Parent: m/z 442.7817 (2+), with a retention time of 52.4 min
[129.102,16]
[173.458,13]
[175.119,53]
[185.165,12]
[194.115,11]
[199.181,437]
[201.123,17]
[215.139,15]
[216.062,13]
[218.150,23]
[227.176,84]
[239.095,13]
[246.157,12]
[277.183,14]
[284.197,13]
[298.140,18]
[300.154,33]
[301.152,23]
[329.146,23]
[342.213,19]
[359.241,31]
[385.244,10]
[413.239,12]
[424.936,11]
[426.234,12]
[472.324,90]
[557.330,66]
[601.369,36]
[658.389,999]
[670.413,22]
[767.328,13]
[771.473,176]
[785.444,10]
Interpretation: IIGEIIAR (0.99)
Elemental formula: C40H73N11O11
Error: -0.3 ppm
Share of listed intensity explained: 85%
Backbone bonds with an ion: 7 of 7
Protein match: Phosphoribosylformylglycinamidine cyclo-ligase (purM, A0A916KN34)
Organism: Dehalococcoides mccartyi
Precursor neutral mass: 883.549 Da
Order taken from the database: none
Fragment assignments:
[129.102,16] "n/a"
[173.458,13] "n/a"
[175.119,53] "y1"
[185.165,12] "n/a"
[194.115,11] "n/a"
[199.181,437] "a2"
[201.123,17] "n/a"
[215.139,15] "n/a"
[216.062,13] "n/a"
[218.150,23] "n/a"
[227.176,84] "b2"
[239.095,13] "n/a"
[246.157,12] "y2"
[277.183,14] "n/a"
[284.197,13] "b3"
[298.140,18] "n/a"
[300.154,33] "int. IGE"
[301.152,23] "n/a"
[329.146,23] "n/a"
[342.213,19] "y3-NH3"
[359.241,31] "y3"
[385.244,10] "a4"
[413.239,12] "b4"
[424.936,11] "n/a"
[426.234,12] "n/a"
[472.324,90] "y4"
[557.330,66] "n/a"
[601.369,36] "y5"
[658.389,999] "y6"
[670.413,22] "n/a"
[767.328,13] "n/a"
[771.473,176] "y7"
[785.444,10] "n/a"

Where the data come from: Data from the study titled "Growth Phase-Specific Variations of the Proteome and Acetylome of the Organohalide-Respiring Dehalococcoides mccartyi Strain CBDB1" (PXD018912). This one is from Dehalococcoides mccartyi CBDB1. Sample details: strain: CBDB1; material: cells; medium: carbonate-buffered synthetic medium with acetate, hydrogen and 1,2,3-trichlorobenzene. Proteins were proteolysed with trypsin.